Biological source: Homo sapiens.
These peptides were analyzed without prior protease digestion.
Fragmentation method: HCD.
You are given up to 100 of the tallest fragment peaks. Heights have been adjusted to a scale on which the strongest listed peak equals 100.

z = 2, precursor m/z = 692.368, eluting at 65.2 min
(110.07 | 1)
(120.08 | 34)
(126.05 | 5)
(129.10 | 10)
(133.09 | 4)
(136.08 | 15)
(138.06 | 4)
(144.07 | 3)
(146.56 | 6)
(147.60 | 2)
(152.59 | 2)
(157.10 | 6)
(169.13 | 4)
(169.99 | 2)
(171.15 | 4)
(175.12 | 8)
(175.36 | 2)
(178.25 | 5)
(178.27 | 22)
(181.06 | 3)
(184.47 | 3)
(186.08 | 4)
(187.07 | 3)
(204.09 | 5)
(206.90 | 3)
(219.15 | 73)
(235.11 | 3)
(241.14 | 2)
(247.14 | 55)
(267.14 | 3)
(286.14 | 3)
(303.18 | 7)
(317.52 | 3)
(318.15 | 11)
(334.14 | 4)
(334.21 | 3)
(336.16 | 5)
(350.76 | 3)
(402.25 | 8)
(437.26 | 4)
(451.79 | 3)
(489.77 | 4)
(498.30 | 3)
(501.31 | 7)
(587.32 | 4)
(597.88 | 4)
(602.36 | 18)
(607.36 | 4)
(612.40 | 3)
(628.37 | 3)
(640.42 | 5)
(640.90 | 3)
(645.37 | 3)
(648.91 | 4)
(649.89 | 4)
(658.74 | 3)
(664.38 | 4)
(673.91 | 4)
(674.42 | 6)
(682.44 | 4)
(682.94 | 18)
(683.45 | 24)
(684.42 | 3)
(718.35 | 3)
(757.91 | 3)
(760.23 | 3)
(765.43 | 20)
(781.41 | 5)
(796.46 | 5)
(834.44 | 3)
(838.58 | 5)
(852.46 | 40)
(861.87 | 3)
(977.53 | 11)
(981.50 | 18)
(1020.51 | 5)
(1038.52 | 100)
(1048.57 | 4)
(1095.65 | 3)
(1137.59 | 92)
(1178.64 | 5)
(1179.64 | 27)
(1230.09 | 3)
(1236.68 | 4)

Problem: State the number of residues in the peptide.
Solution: 12 residues in total.

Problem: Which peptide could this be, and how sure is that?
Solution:
  FVVGESYTVVQR (prob. 99%)

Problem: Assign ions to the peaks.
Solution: y(1) = 175.12 | y(2) = 303.18 | y(3) = 402.25 | y(4) = 501.31 | y(5) = 602.36 | y(6) = 765.43 | y(7) = 852.46 | y(8) = 981.50 | y(9) = 1038.52 | y(10) = 1137.59 | b(2) = 247.14 | y(7)-H2O = 834.44 | y(9)-H2O = 1020.51 | a(2) = 219.15 | internal VG-CO = 129.10 | internal VG = 157.10 | internal GE = 187.07 | internal VGE = 286.14 | immonium F = 120.08 | immonium Y = 136.08

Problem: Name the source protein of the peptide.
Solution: Inositol-tetrakisphosphate 1-kinase (ITPK1, Q13572), residues 201 to 212.

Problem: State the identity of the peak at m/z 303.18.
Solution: At m/z 303.18 the ion is y(2), which denotes the last 2 residues (QR), charge 1+.